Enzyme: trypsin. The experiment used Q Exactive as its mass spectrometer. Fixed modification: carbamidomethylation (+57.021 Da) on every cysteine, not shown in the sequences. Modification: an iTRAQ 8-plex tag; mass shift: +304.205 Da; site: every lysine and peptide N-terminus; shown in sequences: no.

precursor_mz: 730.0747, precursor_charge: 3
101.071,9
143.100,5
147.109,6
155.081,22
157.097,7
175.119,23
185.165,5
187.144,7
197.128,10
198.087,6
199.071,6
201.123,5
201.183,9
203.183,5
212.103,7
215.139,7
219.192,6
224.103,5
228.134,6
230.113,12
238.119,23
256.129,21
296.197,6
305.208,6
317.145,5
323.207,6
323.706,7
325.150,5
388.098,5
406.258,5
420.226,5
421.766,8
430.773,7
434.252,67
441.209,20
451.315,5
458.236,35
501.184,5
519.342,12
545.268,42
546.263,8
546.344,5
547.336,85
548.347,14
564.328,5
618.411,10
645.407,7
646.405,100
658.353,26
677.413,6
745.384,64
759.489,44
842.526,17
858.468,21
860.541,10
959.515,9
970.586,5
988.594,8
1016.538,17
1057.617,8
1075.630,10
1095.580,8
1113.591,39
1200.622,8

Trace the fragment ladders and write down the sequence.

With m/z 730.0747 and charge 3+, the precursor has a neutral mass of 2187.202 Da.

Here is the y series, read from the C-terminus and starting from water plus a proton (19.018):
y1 175.119: +156.101 = R
y(n) 458.236: +283.117 = a gap (could be P + W, in either order)
y(n) 545.268: +87.032 = S
y(n) 658.353: +113.085 = L/I
y(n) 745.384: +87.031 = S
y(n) 858.468: +113.084 = L/I
y(n) 959.515: +101.047 = T
y(n) 1016.538: +57.023 = G
y(n) 1113.591: +97.053 = P
y(n) 1200.622: +87.031 = S
From the final y ion to the full peptide (MH+): 987.59 = a gap, not read here

b-ion ladder, read starting at the N-terminus, from a single proton (1.007):
b1 434.252: +433.245 = E with the terminal +304.21
b2 547.336: +113.084 = L/I
b3 646.405: +99.069 = V
b4 759.489: +113.084 = L/I
b5 860.541: +101.052 = T
b6 988.594: +128.053 = Q
b7 1075.630: +87.036 = S

The steps fix ELVLTQSPGTLSLS[283.117]R, where a mass stands for residues that they leave open. Read L as L or I.

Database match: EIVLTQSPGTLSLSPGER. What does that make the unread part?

Gap 283.117 -> PGE (283.117)
The whole peptide comes to 2187.205 Da, against 2187.202 measured.

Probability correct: 99%
Ion assignments:
101.071 immonium Q
155.081 int(PG)
175.119 y1+
187.144 int(LT-CO)
197.128 int(LT-H2O)
201.123 int(LS)
212.103 int(TQ-H2O)
215.139 int(LT)
230.113 int(TQ)
238.119 int(PGT-H2O)
256.129 int(PGT)
317.145 int(TQS)
406.258 a1+
434.252 b1+
441.209 y4-NH3+
458.236 y4+
519.342 a2+
545.268 y5+
547.336 b2+
618.411 a3+
646.405 b3+
658.353 y6+
745.384 y7+
759.489 b4+
842.526 b5-H2O+
858.468 y8+
860.541 b5+
959.515 y9+
970.586 b6-H2O+
988.594 b6+
1016.538 y10+
1057.617 b7-H2O+
1075.630 b7+
1095.580 y11-H2O+
1113.591 y11+
1200.622 y12+